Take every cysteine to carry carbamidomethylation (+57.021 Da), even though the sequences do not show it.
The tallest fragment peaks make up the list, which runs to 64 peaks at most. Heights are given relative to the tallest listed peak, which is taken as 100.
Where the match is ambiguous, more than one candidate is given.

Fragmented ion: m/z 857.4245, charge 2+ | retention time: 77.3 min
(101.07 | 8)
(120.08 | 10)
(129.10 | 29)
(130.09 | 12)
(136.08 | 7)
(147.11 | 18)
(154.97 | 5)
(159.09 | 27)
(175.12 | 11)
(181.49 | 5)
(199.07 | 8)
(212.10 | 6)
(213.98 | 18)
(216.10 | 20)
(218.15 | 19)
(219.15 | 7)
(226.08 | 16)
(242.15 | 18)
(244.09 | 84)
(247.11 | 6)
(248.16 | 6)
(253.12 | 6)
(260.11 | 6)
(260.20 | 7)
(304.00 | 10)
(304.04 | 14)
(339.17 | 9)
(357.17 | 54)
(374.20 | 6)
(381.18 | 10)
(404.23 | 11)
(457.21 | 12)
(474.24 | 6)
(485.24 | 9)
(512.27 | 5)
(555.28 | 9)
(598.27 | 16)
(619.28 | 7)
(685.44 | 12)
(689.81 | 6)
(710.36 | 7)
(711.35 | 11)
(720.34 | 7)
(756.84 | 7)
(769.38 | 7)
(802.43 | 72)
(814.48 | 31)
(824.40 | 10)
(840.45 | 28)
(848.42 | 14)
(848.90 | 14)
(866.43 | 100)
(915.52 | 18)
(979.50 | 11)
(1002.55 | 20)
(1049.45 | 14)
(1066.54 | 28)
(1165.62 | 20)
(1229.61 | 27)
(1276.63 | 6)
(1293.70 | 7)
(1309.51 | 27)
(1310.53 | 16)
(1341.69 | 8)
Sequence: NELQYSLPSSTM[Oxidation]VTK (0.99)
Elemental formula: C73H120N18O27S
Calculated mass: 1712.8291 Da
Precursor error: +3.1 ppm
Bonds covered: 9 of 14
Source protein: 4-hydroxy-tetrahydrodipicolinate reductase (dapB, A0AAI8MNQ4)
Residues: 36-50
Protein's organism: Helicobacter cinaedi
Precursor neutral mass: 1712.834 Da
Identified fragments:
101.07,immonium Q
129.10,y1-18
130.09,y1-17
136.08,immonium Y
147.11,y1
216.10,a2
226.08,b2-18
242.15,int LQ
244.09,b2
247.11,int M[Oxidation]V
248.16,y2
339.17,b3-18
357.17,b3
485.24,b4
769.38,y7
802.43,y8-64
848.42,b7
848.90,precursor-17(2+)
866.43,y8
915.52,y9-64
979.50,y9
1002.55,y10-64
1066.54,y10
1229.61,y11

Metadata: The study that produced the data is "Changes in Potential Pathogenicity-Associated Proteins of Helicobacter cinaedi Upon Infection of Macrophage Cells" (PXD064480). Organism of origin: Helicobacter cinaedi CCUG 18818 = ATCC BAA-847. Sample conditions: strain: ATCC BAA-847. The protease here was trypsin. Spectra from Q Exactive HF.